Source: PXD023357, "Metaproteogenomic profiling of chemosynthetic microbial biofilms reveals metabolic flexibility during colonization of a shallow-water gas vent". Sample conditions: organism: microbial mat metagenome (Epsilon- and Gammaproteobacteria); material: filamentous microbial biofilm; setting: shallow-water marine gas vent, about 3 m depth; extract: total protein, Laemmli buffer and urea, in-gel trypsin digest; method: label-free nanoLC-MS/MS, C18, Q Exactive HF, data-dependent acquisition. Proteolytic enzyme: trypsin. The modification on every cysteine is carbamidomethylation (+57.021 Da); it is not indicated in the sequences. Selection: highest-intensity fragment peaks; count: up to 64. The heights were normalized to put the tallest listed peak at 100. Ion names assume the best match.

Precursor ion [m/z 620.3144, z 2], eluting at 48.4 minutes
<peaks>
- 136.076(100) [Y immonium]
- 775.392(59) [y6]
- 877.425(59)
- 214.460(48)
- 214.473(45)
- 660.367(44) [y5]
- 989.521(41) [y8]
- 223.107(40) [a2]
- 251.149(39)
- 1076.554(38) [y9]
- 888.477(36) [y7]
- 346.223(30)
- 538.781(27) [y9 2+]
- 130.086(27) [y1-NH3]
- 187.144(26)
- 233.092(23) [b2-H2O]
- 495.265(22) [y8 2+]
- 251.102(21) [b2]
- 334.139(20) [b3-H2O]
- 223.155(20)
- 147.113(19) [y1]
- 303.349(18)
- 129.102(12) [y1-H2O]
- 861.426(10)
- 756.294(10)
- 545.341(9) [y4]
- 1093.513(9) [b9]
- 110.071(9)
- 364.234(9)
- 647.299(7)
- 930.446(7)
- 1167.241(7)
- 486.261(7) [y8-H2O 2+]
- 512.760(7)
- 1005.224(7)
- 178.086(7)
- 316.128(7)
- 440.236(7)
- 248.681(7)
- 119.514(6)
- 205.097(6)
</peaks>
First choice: YSTIDDRLEK 99%
Formula: C53H86N14O20; Bonds covered: 7 of 9; Measured neutral mass: 1238.614 Da; Stretches of unproven order: R7-E9